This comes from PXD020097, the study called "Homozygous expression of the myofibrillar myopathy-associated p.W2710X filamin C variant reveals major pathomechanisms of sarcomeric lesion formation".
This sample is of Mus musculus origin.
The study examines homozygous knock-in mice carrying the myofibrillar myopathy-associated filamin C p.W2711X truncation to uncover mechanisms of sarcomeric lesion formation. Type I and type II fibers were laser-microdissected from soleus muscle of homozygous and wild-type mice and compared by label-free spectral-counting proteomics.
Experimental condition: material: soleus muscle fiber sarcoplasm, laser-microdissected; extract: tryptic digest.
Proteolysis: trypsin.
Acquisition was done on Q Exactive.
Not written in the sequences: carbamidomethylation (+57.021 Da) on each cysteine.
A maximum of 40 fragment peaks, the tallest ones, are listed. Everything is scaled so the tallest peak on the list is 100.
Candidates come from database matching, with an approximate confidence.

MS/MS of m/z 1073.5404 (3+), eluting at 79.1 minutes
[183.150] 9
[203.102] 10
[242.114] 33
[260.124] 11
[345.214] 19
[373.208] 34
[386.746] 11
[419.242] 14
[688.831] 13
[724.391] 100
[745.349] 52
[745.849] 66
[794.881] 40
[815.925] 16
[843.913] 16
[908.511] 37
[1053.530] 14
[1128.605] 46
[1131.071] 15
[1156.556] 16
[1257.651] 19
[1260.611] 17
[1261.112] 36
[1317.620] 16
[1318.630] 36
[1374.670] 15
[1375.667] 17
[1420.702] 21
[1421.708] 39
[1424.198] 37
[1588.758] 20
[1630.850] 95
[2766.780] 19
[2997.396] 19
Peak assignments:
y3 +IMR	419.24
y6 +PHA	724.39
y8 +AL	908.51
y10 +GY	1128.61
y11 +E	1257.65
y12 +Y	1420.70
y14 +PI	1630.85
y14 2+	815.93
y24 2+	1317.62
b2 +TT	203.10
b3 +G	260.12
b4 +I	373.21
b15 2+	745.35
b16 +V	1588.76
b16 2+	794.88
b3-H2O	242.11
a4	345.21
b15 2+ isotope	745.85
Call: TTGIVLDSGDGVTHNVPIYEGYALPHAIMR and a sodium ion in place of a proton (+21.982 Da), position not fixed by the fragments
Confidence: tentative, 40%